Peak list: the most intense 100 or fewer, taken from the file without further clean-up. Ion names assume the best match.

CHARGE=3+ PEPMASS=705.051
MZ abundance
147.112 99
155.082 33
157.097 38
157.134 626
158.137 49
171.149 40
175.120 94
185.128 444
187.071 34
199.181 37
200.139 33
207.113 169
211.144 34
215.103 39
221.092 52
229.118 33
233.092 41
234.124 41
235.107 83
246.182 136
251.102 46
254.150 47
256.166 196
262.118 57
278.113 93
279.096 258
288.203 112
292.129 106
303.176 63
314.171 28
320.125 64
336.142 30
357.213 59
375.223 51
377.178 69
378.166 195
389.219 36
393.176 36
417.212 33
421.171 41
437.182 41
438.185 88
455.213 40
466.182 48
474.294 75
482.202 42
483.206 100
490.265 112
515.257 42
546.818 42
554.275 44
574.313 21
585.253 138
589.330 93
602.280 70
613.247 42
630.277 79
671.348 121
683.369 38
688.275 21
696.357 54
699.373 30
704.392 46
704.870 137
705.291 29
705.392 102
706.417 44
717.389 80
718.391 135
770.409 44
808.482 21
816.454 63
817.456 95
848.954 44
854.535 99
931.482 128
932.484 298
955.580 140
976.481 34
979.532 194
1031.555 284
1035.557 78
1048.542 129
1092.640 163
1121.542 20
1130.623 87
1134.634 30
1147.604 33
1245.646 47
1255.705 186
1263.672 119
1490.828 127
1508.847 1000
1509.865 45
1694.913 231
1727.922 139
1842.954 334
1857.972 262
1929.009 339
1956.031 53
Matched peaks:
- 147.112: y1 +K
- 246.182: y2 +V
- 375.223: y3 +E
- 474.294: y4 +V
- 854.535: y8
- 955.580: y9 +T
- 1092.640: y10 +H
- 1255.705: y11 +Y
- 1508.847: y14 +PGV
- 1694.913: y16 +GE
- 1857.972: y17 +Y
- 1929.009: y18 +A
- 185.128: b2 +AI
- 256.166: b3 +A
- 357.213: y3-H2O
- 1490.828: y14-H2O
- 157.134: a2
- 699.373: p-NH3+++
- 155.082: int(PG)
- 157.097: int(GV)
- 187.071: int(GE)
- 207.113: int(AY-CO)
- 211.144: int(PL)
- 221.092: int(YG)
- 229.118: int(VE)
- 235.107: int(AY)
- 254.150: int(PGV)
- 292.129: int(AYG)
- 417.212: int(PGVY)
- 421.171: int(AYGE)
- 554.275: int(PGVYH)
- 158.137: a2 iso1
Best candidate: AIAYGEPGVYHTGPLIVEVK
Probability: 99%
Modified residues: none; Molecular formula: C99H153N23O28; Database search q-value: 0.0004; Protein match: Sialate O-acetylesterase domain-containing protein (NEMVEDRAFT_v1g103646, A7S3W8); Species: Nematostella vectensis; Neutral mass: 2112.131 Da; Order taken from the database: A1-I2, G5-E6, P7-V9, G13-I16

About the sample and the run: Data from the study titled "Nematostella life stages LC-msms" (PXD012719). Source organism: Nematostella vectensis. The peptides result from digestion with trypsin. Tandem mass spectra were obtained on Q Exactive. The peak lists were processed by MaxQuant, which moves fragments of known charge to their 1+ m/z.